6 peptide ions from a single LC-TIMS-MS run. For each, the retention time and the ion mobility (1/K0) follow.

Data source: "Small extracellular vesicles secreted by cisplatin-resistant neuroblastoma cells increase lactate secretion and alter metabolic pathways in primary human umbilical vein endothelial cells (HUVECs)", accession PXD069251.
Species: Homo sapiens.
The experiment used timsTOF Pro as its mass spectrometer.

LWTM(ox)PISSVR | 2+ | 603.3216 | 29.2 min | 0.906
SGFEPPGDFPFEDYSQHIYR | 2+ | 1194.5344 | 43.4 min | 1.229
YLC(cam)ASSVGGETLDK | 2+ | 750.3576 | 24.0 min | 1.016
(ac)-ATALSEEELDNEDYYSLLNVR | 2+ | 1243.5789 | 55.1 min | 1.348
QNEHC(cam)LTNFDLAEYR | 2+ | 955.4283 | 31.2 min | 1.145
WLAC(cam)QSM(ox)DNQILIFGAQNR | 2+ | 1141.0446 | 43.1 min | 1.239